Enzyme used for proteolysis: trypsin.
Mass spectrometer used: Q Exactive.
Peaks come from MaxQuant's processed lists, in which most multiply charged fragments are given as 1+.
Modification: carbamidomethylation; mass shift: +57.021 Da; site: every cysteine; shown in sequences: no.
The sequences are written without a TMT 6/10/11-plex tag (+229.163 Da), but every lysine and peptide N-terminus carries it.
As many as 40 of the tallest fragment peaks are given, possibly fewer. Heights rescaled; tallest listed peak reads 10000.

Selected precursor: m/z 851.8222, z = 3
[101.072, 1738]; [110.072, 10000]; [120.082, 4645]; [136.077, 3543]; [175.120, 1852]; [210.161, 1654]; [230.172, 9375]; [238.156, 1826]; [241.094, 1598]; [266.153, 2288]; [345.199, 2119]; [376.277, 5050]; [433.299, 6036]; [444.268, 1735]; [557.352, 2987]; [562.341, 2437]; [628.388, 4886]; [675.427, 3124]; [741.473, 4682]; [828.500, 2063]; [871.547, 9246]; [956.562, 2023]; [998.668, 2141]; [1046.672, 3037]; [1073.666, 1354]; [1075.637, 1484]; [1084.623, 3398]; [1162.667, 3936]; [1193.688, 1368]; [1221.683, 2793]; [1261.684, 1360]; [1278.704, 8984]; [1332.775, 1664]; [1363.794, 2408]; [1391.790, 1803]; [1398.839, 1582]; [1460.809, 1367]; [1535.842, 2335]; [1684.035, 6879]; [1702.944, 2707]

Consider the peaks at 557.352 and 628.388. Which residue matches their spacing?
gap=71.036; residue=alanine (A); residue mass=71.037

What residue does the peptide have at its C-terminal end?
Lysine, written K.

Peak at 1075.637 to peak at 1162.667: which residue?
The peaks are 87.030 apart, matching serine (S) with residue mass 87.032.

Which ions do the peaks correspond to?
Imm-H = 110.072, tag ion = 230.172, y6 = 871.547, b10 = 1278.704, y2 = 433.299, y1 = 376.277, b4 = 628.388, b5 = 741.473, Imm-F = 120.082, y9 = 1162.667, b8 = 1084.623, y4 = 675.427, b3 = 557.352, b9 = 1221.683, y3 = 562.341, a11 = 1363.794, b13 = 1535.842, b1 = 345.199, b6 = 828.500, b7 = 956.562, b11 = 1391.790, Imm-Q = 101.072, b2 = 444.268, y11 = 1332.775, y8 = 1075.637, a9 = 1193.688, b12-H2O = 1460.809, b10-NH3 = 1261.684

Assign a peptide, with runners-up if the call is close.
1. DVIALSQQHGISGFPVLEGK [0.99]

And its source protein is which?
Inosine-5'-monophosphate dehydrogenase (guaB, Q0KA41), residues 107 to 126.